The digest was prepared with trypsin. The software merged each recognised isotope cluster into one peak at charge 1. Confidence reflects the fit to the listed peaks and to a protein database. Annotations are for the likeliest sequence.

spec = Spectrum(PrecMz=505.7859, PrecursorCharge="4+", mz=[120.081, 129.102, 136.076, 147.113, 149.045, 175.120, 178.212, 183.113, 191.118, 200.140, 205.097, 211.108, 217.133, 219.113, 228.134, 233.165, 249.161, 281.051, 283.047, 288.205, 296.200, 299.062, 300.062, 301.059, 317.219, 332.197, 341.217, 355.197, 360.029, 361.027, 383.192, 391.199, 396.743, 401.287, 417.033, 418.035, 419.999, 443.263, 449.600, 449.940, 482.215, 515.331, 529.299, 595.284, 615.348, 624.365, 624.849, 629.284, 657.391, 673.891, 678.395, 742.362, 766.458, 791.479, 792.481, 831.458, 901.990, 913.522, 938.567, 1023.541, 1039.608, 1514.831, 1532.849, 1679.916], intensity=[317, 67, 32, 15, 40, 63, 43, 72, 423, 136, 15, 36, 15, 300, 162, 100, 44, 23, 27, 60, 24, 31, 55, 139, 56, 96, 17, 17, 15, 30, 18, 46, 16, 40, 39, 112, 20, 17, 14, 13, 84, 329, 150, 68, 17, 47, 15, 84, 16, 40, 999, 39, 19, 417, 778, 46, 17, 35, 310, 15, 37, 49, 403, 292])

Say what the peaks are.
y_1 (147.113); y_3 (317.219); y_5 (529.299); y_6 (657.391); y_9 (938.567); y_10 (1039.608); y_12^2 (624.365); y_13^2 (673.891); y_13^3 (449.600); y_15 (1532.849); y_16 (1679.916); b_2 (228.134); b_3 (341.217); y_1-H2O (129.102); y_12-H2O^2 (615.348); y_15-H2O (1514.831); y_16-H2O^2 (831.458); b_2-NH3 (211.108); a_2 (200.140); internal-PDLG (383.192); immonium F (120.081)

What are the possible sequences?
INLFGEVAHTPALKPDLGK
Match confidence: 99%

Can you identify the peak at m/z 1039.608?
Ion: y_10. m/z: 1039.608. Corresponds to the last 10 residues (TPALKPDLGK), charge 1+.

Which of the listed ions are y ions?
y1, y3, y5, y6, y9, y10, y12, y13, y15 and y16.

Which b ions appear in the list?
b2 and b3.